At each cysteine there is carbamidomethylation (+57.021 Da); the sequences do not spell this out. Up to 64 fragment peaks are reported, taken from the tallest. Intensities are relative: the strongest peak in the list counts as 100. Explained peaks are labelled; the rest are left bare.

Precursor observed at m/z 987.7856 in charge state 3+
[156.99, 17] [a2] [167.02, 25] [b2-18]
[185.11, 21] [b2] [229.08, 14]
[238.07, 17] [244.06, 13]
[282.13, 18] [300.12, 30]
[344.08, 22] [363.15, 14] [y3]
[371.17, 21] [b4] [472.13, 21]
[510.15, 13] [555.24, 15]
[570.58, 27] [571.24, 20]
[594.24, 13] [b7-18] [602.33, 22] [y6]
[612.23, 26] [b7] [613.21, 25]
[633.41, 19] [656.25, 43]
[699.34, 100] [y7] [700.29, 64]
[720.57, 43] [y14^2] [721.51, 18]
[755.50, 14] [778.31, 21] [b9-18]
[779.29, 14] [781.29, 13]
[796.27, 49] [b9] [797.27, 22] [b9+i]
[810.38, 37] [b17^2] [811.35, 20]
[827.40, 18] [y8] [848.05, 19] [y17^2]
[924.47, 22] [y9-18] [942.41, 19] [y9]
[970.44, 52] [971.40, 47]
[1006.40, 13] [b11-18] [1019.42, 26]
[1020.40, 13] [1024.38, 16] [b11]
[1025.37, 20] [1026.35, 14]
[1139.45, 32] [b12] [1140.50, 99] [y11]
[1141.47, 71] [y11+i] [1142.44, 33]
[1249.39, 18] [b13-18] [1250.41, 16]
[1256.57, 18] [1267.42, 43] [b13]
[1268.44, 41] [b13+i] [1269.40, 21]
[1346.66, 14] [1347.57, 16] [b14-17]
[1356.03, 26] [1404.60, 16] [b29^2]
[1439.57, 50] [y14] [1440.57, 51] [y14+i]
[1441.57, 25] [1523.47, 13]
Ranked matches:
#1 SPGEGPSPSPMDQPSAPSDPTDQPPAAHAK(+8), secure, 98%
PTMs: a heavy SILAC label on K30; Calculated mass: 2960.3338 Da; Protein: Extended synaptotagmin-1 (ESYT1, Q9BSJ8); Residues: 4-33

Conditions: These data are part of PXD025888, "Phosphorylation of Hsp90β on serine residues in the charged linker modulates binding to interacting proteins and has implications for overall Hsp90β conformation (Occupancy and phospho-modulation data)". Taxon: Homo sapiens. The mass spectrometer was Orbitrap Fusion. MS2 resolution: low (0.5 m/z tolerance).